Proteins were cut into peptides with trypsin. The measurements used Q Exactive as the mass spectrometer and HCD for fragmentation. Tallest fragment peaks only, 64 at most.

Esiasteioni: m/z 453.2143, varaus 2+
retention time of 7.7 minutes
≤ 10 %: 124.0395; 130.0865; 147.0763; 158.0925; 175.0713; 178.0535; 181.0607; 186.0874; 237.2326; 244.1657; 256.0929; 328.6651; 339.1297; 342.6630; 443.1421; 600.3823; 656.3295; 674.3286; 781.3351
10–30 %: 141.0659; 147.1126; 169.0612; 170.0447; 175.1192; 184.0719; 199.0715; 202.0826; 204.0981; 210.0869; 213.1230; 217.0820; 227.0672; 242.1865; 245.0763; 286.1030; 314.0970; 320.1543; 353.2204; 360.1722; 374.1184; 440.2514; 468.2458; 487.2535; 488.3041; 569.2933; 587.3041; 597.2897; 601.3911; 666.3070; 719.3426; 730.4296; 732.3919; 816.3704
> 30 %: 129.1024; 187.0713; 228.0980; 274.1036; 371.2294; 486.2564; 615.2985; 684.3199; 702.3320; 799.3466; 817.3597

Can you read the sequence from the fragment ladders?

The precursor appears at m/z 453.2143 with charge 2+; its neutral mass is 904.414 Da.

With a proton (1.007) as the starting point, the b ladder from the N-terminus reads:
b2 242.1865: +241.1792 = a mass that would fit K + L/I
b3 371.2294: +129.0429 = E
b4 486.2564: +115.0270 = D
b5 615.2985: +129.0421 = E
b6 702.3320: +87.0335 = S
b7 816.3704: +114.0384 = N
From the end of the b ladder to the whole peptide (MH+, less water): 71.04 = A

What the steps support is (241.1792 Da)EDESNA; they leave the rest open.

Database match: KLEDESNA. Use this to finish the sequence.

241.1792 = KL (calculated 241.179)
Calculated mass 904.414 Da; observed 904.414 Da.

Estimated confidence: confident
Fragment annotation: b(4) (486.2564) | b(5) (615.2985) | b(3) (371.2294) | b(6)-H2O (684.3199) | y(2)-NH3 (187.0713) | b(6) (702.3320) | b(7)-NH3 (799.3466) | y(3)-NH3 (274.1036) | internal ED (245.0763) | b(7) (816.3704) | b(5)-H2O (597.2897) | y(2) (204.0981) | b(2) (242.1865) | b(3)-H2O (353.2204) | internal ES (217.0820) | internal SN (202.0826) | b(4)-H2O (468.2458) | internal ES-H2O (199.0715) | a(5) (587.3041) | internal SN-H2O (184.0719) | internal EDE (374.1184) | internal ED-H2O (227.0672) | b(6)-H2O^2+ (342.6630) | y(2)-H2O (186.0874)